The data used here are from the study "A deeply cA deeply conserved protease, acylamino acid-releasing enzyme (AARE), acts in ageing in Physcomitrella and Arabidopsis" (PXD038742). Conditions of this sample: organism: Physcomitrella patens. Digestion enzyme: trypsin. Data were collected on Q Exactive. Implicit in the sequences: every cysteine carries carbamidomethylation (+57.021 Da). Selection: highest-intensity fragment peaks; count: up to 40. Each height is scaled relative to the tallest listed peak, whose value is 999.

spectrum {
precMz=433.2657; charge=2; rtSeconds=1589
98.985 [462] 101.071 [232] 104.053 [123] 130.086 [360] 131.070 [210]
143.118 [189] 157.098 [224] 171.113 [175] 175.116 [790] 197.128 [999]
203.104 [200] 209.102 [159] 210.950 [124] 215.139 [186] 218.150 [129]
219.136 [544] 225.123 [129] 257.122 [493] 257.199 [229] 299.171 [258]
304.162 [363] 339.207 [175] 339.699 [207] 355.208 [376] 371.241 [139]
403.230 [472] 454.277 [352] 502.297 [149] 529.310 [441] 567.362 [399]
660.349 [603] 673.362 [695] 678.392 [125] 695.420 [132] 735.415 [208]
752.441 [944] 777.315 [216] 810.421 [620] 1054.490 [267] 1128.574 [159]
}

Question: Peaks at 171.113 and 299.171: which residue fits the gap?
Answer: A gap of 128.058 fits glutamine (Q), residue mass 128.059.

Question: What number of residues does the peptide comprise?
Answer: 8 amino acid residues.

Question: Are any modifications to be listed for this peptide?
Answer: No reportable modification.

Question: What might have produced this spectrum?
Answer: LGQIVHAK (99%)

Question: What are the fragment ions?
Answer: imm Q = 101.071, y(1)-NH3+ = 130.086, a(2)+ = 143.118, b(2)+ = 171.113, y(2)+ = 218.150, b(3)+ = 299.171, y(6)-NH3++ = 339.699, y(3)+ = 355.208, y(4)+ = 454.277, y(5)+ = 567.362, y(6)-NH3+ = 678.392, y(6)+ = 695.420, y(7)-NH3+ = 735.415, y(7)+ = 752.441

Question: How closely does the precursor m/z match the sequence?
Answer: Calculated m/z: 433.2663; error: -1.5 ppm.

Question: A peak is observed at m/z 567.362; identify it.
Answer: The peak at m/z 567.362 is the ion y(5)+, which here means the last 5 residues (IVHAK), charge 1+.

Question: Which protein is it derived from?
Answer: 60S ribosomal protein L7a (LOC112286883, A0A7I4FWD8, Physcomitrium patens), residues 226 to 233; number of other genes with the same peptide: 5.